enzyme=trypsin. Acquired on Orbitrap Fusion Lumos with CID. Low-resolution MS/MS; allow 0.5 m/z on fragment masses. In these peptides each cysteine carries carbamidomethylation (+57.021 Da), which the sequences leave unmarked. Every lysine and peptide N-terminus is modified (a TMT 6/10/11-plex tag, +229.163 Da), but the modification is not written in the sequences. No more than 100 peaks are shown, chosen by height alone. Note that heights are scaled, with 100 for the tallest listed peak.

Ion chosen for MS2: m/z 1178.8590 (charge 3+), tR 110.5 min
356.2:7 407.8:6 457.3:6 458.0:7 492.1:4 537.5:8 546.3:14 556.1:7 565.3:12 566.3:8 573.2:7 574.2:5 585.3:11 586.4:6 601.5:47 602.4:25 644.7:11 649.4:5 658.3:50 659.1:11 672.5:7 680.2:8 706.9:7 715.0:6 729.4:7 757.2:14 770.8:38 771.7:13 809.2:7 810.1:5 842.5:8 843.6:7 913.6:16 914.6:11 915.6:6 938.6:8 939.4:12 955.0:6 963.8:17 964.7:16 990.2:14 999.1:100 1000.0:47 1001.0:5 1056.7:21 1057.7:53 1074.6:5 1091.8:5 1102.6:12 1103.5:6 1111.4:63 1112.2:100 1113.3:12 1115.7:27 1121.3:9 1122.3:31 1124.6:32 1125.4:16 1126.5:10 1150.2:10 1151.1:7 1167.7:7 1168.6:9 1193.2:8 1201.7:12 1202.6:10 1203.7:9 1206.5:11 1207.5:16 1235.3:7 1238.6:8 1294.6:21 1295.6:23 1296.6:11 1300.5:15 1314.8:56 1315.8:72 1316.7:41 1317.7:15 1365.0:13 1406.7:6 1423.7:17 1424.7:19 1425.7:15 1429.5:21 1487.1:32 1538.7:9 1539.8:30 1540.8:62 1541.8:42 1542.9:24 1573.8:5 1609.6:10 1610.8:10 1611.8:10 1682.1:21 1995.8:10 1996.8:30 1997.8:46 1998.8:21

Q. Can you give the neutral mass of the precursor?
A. 3533.555 Da; that is (m/z − 1.00728) times 3.

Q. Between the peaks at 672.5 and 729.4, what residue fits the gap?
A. A gap of 56.9 fits glycine (G), residue mass 57.0.

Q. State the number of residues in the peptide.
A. Peptide length = 30 residues.

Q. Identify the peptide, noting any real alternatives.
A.
  FAHSGLACQLPQPCEADEGLGEEEDSSSER (very high, 99%)

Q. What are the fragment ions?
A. [(457.3, "b7++"), (537.5, "b8++"), (565.3, "y5+"), (585.3, "b3+"), (601.5, "b9++"), (658.3, "b10++"), (672.5, "b4+"), (680.2, "y6+"), (729.4, "b5+"), (770.8, "b12++"), (809.2, "y7+"), (842.5, "b6+"), (913.6, "b7+"), (914.6, "b7+ 13C"), (938.6, "y8+"), (963.8, "b15++"), (990.2, "b16-H2O++ or y18-NH3++"), (1056.7, "b17++"), (1111.4, "y20++"), (1112.2, "b18-H2O++"), (1121.3, "b18++"), (1124.6, "y10+"), (1125.4, "y10+ 13C"), (1167.7, "y21++"), (1201.7, "b9+"), (1202.6, "b9+ 13C"), (1206.5, "b20++"), (1294.6, "y12+"), (1314.8, "b10+"), (1406.7, "y13-NH3+"), (1423.7, "y13+"), (1538.7, "y14+"), (1539.8, "b12+"), (1609.6, "y15+"), (1610.8, "y15+ 13C"), (1995.8, "y18+"), (1996.8, "b16+"), (1997.8, "b16+ 13C")]